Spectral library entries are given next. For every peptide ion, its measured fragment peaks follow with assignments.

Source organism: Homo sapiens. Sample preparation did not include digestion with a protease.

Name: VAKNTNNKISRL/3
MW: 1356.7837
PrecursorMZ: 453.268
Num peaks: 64
97.03 4
100.08 2
101.07 3
101.11 3 imm K
102.06 6
103.05 3
110.07 64
112.09 3 imm R-NH3
114.07 3
115.09 3
116.07 7
120.08 57
123.12 2
127.09 3
128.07 3
129.07 2
129.10 100
130.05 4
130.09 5
132.10 4 y(1)
133.09 2
136.08 7
141.10 2 b(3)-H2O(2+)
143.12 13 a(2)
145.06 2
145.10 2
147.11 3
152.07 2
156.08 16
166.06 2
166.09 5
171.11 5 b(2)
173.09 2
175.12 4
181.11 2
186.12 4
187.14 2
195.09 3
200.14 6
201.12 3
209.11 4
216.10 3
226.12 3
262.15 3
288.20 2 y(2)
289.16 4
357.22 2 y(3)-H2O
375.23 12 y(3)
404.19 2
408.18 5
420.24 2 y(11)(3+)
421.23 6
473.28 3 y(8)(2+)
488.32 12 y(4)
521.78 2 y(9)-NH3(2+)
529.29 3
530.30 6 y(9)(2+)
585.83 3 y(10)-NH3(2+)
616.41 3 y(5)
629.86 2 y(11)(2+)
630.37 2 y(11)(2+) 13C
667.35 2
945.54 3 y(8)
1059.59 4 y(9)
Probability: 99%